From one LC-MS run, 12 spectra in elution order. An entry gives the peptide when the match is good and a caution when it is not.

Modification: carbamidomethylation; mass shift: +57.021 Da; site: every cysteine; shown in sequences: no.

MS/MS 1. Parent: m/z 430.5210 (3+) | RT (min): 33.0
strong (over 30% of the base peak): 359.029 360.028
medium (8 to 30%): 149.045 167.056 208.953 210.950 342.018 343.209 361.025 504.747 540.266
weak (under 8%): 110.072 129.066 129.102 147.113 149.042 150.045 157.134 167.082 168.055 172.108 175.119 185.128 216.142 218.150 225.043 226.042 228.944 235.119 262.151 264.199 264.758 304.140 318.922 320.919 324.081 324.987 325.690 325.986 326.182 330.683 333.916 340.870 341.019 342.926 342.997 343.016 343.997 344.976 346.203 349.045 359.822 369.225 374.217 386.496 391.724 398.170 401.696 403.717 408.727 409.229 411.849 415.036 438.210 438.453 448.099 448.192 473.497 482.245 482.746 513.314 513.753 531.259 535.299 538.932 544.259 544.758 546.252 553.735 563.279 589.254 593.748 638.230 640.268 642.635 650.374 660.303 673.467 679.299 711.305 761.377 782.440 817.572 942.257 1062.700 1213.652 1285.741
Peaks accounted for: 343.209 is y3; 175.119 is y1; 513.314 is y5; 374.217 is y7^2; 325.690 is y6^2; 408.727 is y8-H3PO4^2; 110.072 is Imm-H; 172.108 is y3^2; 482.245 is y9-H3PO4^2; 326.182 is y3-NH3; 650.374 is y6
What it could be:
* NNM(+15.99)S(+79.97)PHGIPAR | 90%

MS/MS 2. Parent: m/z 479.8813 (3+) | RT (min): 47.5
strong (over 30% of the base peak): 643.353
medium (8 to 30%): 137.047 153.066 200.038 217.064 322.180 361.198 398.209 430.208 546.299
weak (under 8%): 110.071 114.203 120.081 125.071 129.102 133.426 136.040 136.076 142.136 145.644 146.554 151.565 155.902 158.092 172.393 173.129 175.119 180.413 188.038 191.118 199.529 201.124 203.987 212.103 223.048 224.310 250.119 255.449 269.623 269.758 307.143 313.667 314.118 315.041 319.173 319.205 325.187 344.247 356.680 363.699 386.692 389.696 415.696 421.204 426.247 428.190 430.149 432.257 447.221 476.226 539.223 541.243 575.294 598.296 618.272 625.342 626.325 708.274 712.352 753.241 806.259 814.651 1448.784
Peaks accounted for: 361.198 is y2; 110.071 is Imm-H; 175.119 is y1; 447.221 is parent-H3PO4^3; 575.294 is y4; 476.226 is y3; 712.352 is y5; 356.680 is y5^2; 708.274 is b6-H2O; 539.223 is b9^2; 428.190 is b4-H3PO4; 158.092 is y1-NH3
What it could be:
* S(+79.97)RSDVTHVDWR | 70%
* SRS(+79.97)DVTHVDWR | 15%

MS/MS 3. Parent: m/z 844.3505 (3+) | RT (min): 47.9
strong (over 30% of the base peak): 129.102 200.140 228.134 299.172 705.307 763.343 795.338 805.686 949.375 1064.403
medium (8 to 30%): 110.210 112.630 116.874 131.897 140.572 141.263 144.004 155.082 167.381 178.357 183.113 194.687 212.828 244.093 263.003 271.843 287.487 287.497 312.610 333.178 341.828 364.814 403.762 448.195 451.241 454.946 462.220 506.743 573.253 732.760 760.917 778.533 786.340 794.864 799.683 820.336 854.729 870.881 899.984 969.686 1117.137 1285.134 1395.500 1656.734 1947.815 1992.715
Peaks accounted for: 200.140 is a2; 228.134 is b2; 129.102 is y1-H2O; 1064.403 is y9; 299.172 is b3; 705.307 is y6; 949.375 is y8; 333.178 is y3; 1395.500 is y12; 820.336 is y7; 462.220 is y4; 573.253 is y5-NH3; 732.760 is y13-H3PO4^2
What it could be:
* NLAKPGVTSTS(+79.97)DSEDEDDQEGEK | 25%
* NLAKPGVT(+79.97)STSDSEDEDDQEGEK | 25%
* NLAKPGVTS(+79.97)TSDSEDEDDQEGEK | 25%
* NLAKPGVTST(+79.97)SDSEDEDDQEGEK | 5%

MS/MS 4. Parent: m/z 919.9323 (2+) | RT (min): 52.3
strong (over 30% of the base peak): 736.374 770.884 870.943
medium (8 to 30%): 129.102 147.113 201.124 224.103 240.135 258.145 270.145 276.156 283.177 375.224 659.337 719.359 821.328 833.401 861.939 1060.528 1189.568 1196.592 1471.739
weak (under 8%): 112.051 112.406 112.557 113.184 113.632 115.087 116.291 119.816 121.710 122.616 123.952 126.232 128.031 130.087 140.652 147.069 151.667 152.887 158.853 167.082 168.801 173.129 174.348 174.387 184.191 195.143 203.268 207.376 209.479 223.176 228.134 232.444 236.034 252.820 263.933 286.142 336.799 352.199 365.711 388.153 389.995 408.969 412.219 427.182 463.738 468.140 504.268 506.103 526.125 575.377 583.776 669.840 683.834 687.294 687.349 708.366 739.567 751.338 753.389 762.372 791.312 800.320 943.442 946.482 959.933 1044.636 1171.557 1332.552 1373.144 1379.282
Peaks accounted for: 870.943 is parent-H3PO4^2; 736.374 is y13^2; 770.884 is y14-H3PO4^2; 129.102 is y1-H2O; 270.145 is b3-H3PO4; 833.401 is y7; 258.145 is y2-H2O; 276.156 is y2; 659.337 is y11^2; 1471.739 is y13; 375.224 is y3; 1060.528 is y9; 201.124 is b2; 1189.568 is y10; 283.177 is internal PGK; 147.113 is y1; 719.359 is y6; 173.129 is a2; 504.268 is y4; 412.219 is internal PGKE; 130.087 is y1-NH3; 1171.557 is y10-H2O; 946.482 is y8; 683.834 is b13-H3PO4^2; 228.134 is internal NI
What it could be:
* SLS(+79.97)PGKENINSQEVEK | 99%

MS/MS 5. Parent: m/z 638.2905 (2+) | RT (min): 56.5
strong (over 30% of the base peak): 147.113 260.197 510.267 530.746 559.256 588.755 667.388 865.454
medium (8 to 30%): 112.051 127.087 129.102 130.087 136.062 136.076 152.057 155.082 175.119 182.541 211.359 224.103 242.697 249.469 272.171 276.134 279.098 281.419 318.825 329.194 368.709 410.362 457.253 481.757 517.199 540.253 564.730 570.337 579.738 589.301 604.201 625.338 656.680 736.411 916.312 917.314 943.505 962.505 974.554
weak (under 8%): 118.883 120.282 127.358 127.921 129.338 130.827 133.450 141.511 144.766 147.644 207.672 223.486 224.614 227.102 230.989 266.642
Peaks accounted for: 510.267 is y10-H3PO4^2; 667.388 is y6; 559.256 is y10^2; 530.746 is y9^2; 865.454 is y8-H3PO4; 481.757 is y9-H3PO4^2; 329.194 is y3; 589.301 is parent-H3PO4^2; 736.411 is y7-H3PO4; 457.253 is y4; 175.119 is y1; 272.171 is y2; 570.337 is y5; 962.505 is y9-H3PO4; 368.709 is y7-H3PO4^2
What it could be:
* ASGPES(+79.97)PLQGPR | 99%

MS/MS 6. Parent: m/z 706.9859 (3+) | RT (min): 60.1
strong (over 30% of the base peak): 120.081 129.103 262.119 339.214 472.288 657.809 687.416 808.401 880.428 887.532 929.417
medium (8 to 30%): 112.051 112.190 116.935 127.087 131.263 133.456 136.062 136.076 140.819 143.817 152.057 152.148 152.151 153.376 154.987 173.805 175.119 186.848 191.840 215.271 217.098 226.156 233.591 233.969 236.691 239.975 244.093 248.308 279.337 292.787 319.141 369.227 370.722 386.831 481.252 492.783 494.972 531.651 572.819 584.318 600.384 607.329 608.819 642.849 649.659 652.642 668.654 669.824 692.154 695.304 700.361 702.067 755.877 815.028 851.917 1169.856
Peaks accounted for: 120.081 is Imm-F; 880.428 is y17-H3PO4^2; 472.288 is y4; 687.416 is y6; 808.401 is y15-H3PO4^2; 887.532 is y8; 262.119 is b2; 929.417 is y17^2; 700.361 is y13-H3PO4^2; 851.917 is y16-H3PO4^2; 607.329 is y11-H3PO4^2; 572.819 is y10^2; 600.384 is y5; 319.141 is b3; 175.119 is y1; 642.849 is y12-H3PO4^2; 226.156 is internal KP
What it could be:
* FNGSSEDAS(+79.97)QETVSKPSLR | 99%

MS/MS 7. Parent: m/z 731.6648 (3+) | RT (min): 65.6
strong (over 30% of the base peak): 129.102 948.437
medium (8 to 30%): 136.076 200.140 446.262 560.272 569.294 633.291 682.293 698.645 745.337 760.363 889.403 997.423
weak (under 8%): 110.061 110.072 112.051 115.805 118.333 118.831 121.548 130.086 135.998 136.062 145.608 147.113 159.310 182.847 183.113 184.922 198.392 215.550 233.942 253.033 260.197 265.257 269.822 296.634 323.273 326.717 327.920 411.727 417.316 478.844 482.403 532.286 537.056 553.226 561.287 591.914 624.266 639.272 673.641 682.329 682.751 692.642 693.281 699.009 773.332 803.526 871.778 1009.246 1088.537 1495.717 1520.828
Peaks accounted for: 948.437 is y16-H3PO4^2; 129.102 is y1-H2O; 997.423 is y16^2; 200.140 is b2; 760.363 is internal PVRDEY; 136.076 is Imm-Y; 745.337 is y7-H3PO4; 446.262 is y4; 260.197 is y2; 147.113 is y1; 1088.537 is b9; 553.226 is y9^2; 699.009 is parent-H3PO4^3; 561.287 is y5; 183.113 is b2-NH3; 130.086 is y1-NH3
What it could be:
* AKPVRDEYEYVS(+79.97)DDGELK | 90%

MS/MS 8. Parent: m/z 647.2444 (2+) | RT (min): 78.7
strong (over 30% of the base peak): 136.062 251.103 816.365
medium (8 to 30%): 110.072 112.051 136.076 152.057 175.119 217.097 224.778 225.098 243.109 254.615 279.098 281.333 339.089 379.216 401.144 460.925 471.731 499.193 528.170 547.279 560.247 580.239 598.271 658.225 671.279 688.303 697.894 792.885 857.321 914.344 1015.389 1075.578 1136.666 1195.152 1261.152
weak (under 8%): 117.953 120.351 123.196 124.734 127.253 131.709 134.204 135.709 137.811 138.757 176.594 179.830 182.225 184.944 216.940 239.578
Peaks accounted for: 251.103 is a2; 816.365 is y8-H3PO4; 279.098 is b2; 560.247 is y5-H3PO4; 1015.389 is y9; 914.344 is y8; 136.076 is Imm-Y; 857.321 is y7; 658.225 is y5; 688.303 is y6-H3PO4; 110.072 is Imm-H; 499.193 is y9-H2O^2; 243.109 is y2; 225.098 is y2-H2O
What it could be:
* DYTGAQS(+79.97)FTHS | 45%
* DYTGAQSFT(+79.97)HS | 30%
* DYTGAQSFTHS(+79.97) | 20%

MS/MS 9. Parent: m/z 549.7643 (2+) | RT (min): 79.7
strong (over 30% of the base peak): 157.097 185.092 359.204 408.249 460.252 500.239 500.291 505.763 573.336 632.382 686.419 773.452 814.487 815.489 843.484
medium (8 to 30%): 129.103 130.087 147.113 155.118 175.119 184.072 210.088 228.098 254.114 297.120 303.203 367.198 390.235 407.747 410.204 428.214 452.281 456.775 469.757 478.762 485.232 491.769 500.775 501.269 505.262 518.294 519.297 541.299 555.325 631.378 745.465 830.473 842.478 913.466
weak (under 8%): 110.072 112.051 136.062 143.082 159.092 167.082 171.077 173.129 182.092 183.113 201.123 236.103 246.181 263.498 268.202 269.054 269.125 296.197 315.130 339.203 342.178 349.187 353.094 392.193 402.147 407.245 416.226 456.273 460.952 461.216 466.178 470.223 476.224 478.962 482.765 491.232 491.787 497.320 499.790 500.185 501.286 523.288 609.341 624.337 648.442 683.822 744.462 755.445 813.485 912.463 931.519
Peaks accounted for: 773.452 is y7; 573.336 is y5; 460.252 is y4; 359.204 is y3; 686.419 is y6; 500.775 is parent-H3PO4^2; 830.473 is y8; 228.098 is b3-H3PO4; 541.299 is b6-H3PO4; 175.119 is y1; 428.214 is b5-H3PO4; 555.325 is y5-H2O; 315.130 is b4-H3PO4; 171.077 is b2-H3PO4; 342.178 is y3-NH3; 931.519 is y9; 755.445 is y7-H2O; 269.054 is b2
What it could be:
* S(+79.97)TGSLLTPSR | 95%

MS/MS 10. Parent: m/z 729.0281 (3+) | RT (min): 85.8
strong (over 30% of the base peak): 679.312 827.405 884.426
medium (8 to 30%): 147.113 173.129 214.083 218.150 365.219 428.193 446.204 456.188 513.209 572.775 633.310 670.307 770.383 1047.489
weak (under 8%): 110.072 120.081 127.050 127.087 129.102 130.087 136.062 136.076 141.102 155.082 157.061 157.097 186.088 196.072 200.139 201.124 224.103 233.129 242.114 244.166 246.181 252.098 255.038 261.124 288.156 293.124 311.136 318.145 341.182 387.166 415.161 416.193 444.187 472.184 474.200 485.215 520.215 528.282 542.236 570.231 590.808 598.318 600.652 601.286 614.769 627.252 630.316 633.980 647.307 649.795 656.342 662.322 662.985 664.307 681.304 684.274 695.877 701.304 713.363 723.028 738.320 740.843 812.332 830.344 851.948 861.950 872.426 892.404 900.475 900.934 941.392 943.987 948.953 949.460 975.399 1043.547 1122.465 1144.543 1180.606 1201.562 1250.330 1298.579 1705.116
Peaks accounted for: 173.129 is a2; 147.113 is y1; 633.310 is y18^3; 129.102 is y1-H2O; 662.322 is y19^3; 201.124 is b2; 851.948 is y17-H3PO4^2; 664.307 is b13^2; 900.475 is y18-H3PO4^2; 1043.547 is y10; 130.087 is y1-NH3; 949.460 is y18^2; 590.808 is y11^2; 695.877 is y13^2; 943.987 is y19-H3PO4^2; 900.934 is y17^2; 110.072 is Imm-H; 1180.606 is y11; 288.156 is b3; 872.426 is y16^2; 723.028 is parent-H2O^3
What it could be:
* TVSPGSVS(+79.97)PIHGQGQAVENLK | 70%
* TVSPGS(+79.97)VSPIHGQGQAVENLK | 15%

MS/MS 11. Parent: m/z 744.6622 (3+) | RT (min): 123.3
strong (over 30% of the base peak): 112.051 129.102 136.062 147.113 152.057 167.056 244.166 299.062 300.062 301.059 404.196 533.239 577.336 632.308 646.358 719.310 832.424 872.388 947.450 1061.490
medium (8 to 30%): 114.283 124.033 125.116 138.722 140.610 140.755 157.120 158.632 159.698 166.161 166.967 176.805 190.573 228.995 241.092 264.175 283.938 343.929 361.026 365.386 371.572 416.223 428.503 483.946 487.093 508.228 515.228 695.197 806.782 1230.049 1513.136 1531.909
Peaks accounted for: 1061.490 is y9; 947.450 is y8; 832.424 is y7; 244.166 is y2; 632.308 is y5; 129.102 is y1-H2O; 533.239 is y4; 404.196 is y3; 147.113 is y1; 515.228 is y4-H2O
What it could be:
* ATS(+79.97)PKS(+79.97)PSAALNDSLVECPK | 45%
* ATS(+79.97)PKSPS(+79.97)AALNDSLVECPK | 15%
* ATSPKS(+79.97)PS(+79.97)AALNDSLVECPK | 10%
* AT(+79.97)S(+79.97)PKSPSAALNDSLVECPK | 10%

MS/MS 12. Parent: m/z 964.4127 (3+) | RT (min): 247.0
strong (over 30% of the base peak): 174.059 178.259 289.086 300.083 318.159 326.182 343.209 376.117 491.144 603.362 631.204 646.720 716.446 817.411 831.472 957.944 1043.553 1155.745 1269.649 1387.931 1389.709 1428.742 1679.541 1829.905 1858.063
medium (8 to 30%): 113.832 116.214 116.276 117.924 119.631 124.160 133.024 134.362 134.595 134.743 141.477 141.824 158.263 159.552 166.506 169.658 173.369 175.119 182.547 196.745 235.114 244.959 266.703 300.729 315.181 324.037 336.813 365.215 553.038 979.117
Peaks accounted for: 1043.553 is y9; 491.144 is b4; 631.204 is b6-H3PO4; 716.446 is y6; 289.086 is b2; 1269.649 is y11; 343.209 is y3; 174.059 is b1; 831.472 is y7; 603.362 is y5; 326.182 is y3-NH3; 376.117 is b3; 175.119 is y1
What it could be:
* (+42.01)-MDSDAS(+79.97)LVSSRPSS(+79.97)PEPDDLFLPAR | 25%
* (+42.01)-MDSDASLVSS(+79.97)RPSS(+79.97)PEPDDLFLPAR | 20%
* (+42.01)-MDSDASLVSSRPS(+79.97)S(+79.97)PEPDDLFLPAR | 15%
* (+42.01)-MDSDASLVS(+79.97)SRPSS(+79.97)PEPDDLFLPAR | 15%

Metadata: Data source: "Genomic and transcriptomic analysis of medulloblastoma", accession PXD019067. Taxonomy: Mus musculus. Digest: trypsin. Data acquired on LTQ Orbitrap Elite.